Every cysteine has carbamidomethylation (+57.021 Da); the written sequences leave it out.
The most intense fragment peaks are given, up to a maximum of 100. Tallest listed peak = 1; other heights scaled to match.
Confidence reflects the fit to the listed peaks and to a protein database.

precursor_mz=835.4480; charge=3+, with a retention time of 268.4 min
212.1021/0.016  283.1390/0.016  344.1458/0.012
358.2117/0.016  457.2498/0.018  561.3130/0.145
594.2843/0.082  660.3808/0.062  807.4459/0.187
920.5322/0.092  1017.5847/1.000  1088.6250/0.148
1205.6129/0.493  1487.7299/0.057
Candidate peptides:
  [+42.0106]-ATELHPVSTLNPNAPLFVPAAFR	0.90
PTMs: acetylation on the N-terminus
Share of listed intensity explained: 99%
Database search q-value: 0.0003
Taxon: Physcomitrium patens
Fragment annotation:
561.31,y5
660.38,y6 +V
807.45,y7 +F
920.53,y8 +L
1017.58,y9 +P
1088.63,y10 +A
344.15,b3 +[+42.0106]-ATE
594.28,b5 +LH
1205.61,b11
1487.73,b14 +PNA
212.10,int(NP)
283.14,int(PNA)
358.21,int(PLF)

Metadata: Organism(s): Physcomitrium patens. Digest: trypsin. For these measurements the instrument was LTQ Orbitrap Velos.